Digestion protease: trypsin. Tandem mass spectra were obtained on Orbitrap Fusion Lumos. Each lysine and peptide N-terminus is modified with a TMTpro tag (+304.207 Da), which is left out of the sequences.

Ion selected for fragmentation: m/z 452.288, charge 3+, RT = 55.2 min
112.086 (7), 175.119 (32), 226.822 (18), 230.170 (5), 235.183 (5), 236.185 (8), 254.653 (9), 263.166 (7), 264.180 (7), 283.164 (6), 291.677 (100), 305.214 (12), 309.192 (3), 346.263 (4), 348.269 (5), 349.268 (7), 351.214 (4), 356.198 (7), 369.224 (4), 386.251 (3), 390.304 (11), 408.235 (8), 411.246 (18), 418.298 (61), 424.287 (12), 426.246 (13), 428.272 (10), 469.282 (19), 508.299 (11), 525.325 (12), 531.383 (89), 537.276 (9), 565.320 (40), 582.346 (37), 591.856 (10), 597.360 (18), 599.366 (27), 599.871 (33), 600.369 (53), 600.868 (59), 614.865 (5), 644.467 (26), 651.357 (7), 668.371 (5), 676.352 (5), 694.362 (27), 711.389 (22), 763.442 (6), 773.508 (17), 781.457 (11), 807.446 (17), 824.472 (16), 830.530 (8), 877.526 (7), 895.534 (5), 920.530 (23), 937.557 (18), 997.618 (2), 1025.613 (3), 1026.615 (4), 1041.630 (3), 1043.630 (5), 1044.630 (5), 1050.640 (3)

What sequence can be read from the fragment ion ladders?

The precursor ion (m/z 452.288, charge 3+) has a neutral mass of 1353.842 Da.

y ions read from the C-terminal end; the starting point is water plus a proton (19.018):
y1 175.119: +156.101 = R
y3 428.272: +253.153 = possibly P + R (order not shown)
y4 525.325: +97.053 = P
y5 582.346: +57.021 = G
y6 711.389: +129.043 = E
y7 824.472: +113.083 = L/I
y8 937.557: +113.085 = L/I
From the last y ion up to MH+: 417.29 = L/I with the terminal +304.21

b ions: N-terminus first, starting mass one proton (1.007):
b1 418.298: +417.291 = L/I with the terminal +304.21
b2 531.383: +113.085 = L/I
b3 644.467: +113.084 = L/I
b4 773.508: +129.041 = E
b5 830.530: +57.022 = G

Putting the steps together: LLLEGP<gap 253.153>R. This is not a full sequence. Read L as L or I.

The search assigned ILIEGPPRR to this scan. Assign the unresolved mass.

Gap 253.153 -> PR (253.154)
The whole peptide comes to 1353.842 Da, against 1353.842 measured.

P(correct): 99%
Annotated peaks: {"112.086": "imm(R-NH3)", "175.119": "y1", "254.653": "y4-NH3 2+", "263.166": "y4 2+", "283.164": "y5-NH3 2+", "291.677": "y5 2+", "305.214": "whole tag", "351.214": "internal PPR", "356.198": "y6 2+", "390.304": "a1", "408.235": "internal GPPR", "411.246": "y3-NH3", "418.298": "b1", "428.272": "y3", "469.282": "y8 2+", "508.299": "y4-NH3", "525.325": "y4", "531.383": "b2", "565.320": "y5-NH3", "582.346": "y5", "644.467": "b3", "694.362": "y6-NH3", "711.389": "y6", "773.508": "b4", "807.446": "y7-NH3", "824.472": "y7", "830.530": "b5", "920.530": "y8-NH3", "937.557": "y8"}